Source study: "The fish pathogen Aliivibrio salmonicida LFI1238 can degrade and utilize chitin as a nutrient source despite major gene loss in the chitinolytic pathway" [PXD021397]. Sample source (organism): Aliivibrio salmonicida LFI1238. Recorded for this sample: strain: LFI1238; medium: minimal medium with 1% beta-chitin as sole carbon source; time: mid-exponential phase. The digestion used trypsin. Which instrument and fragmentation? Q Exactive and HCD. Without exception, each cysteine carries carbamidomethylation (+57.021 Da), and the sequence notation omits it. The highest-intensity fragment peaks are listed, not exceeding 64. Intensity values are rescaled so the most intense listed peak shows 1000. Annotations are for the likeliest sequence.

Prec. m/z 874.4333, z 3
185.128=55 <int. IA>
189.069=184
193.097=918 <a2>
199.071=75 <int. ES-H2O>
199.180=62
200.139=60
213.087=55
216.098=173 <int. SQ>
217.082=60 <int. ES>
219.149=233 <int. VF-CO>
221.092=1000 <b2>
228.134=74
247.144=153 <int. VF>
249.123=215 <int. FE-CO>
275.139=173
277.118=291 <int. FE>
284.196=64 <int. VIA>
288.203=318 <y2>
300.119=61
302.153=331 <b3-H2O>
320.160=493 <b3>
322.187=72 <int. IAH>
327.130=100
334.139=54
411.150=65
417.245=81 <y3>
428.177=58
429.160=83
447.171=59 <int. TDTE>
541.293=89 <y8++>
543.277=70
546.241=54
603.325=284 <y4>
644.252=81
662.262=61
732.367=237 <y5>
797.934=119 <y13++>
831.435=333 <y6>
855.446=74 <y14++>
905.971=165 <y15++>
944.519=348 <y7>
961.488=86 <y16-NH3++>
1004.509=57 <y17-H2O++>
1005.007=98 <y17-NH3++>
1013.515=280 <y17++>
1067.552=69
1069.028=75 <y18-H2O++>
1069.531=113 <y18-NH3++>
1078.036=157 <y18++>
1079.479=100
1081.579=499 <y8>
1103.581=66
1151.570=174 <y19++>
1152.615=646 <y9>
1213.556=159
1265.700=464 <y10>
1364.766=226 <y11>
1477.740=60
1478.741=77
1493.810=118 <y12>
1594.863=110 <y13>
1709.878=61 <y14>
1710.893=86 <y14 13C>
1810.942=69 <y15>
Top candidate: GYVFESQTDTEVIAHLVEWELR 99%
PTMs: none
Molecular formula: C119H177N29O38
Monoisotopic mass: 2620.2809 Da
Explained intensity: 84%
Cleavages seen: 18 of 21
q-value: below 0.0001
Measured neutral mass: 2620.278 Da